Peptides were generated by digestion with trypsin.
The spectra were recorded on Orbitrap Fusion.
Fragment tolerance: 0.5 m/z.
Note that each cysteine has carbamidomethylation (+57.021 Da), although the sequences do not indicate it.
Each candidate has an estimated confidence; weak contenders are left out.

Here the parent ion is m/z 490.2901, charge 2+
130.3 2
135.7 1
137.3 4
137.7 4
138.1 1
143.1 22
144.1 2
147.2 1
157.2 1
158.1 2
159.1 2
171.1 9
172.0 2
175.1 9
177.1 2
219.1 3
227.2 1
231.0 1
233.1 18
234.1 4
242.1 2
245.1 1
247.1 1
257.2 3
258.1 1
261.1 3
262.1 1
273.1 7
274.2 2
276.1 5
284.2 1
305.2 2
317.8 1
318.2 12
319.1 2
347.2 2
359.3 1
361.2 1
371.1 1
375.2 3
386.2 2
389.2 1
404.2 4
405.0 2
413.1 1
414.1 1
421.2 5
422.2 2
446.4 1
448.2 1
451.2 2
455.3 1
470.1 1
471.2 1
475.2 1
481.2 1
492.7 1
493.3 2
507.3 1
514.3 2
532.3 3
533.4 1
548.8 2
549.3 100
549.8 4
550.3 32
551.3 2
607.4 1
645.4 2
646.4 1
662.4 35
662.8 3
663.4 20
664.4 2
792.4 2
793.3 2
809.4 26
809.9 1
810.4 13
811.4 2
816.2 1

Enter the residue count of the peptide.
9 residues in total.

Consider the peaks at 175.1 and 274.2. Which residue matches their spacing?
Spacing 99.1 -> valine (V), residue mass 99.1.

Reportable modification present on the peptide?
No modifications to list.

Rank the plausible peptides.
- GLFIGAFVR | 0.99

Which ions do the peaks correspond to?
m/z 549.3: y5
m/z 662.4: y6
m/z 809.4: y7
m/z 143.1: a2
m/z 318.2: b3
m/z 175.1: y1
m/z 171.1: b2
m/z 421.2: y3
m/z 404.2: y3-17
m/z 257.2: y2-17
m/z 532.3: y5-17
m/z 274.2: y2
m/z 645.4: y6-17
m/z 422.2: y3 isotope
m/z 405.0: y3-17 isotope
m/z 646.4: y6-17 isotope

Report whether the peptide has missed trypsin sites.
None were missed.

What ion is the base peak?
m/z 549.3 represents y5, namely the last 5 residues (GAFVR), charge 1+.

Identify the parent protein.
Taurine dioxygenase (Tery_3110, Q10ZT1), residues 216 to 224.

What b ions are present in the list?
b2 and b3.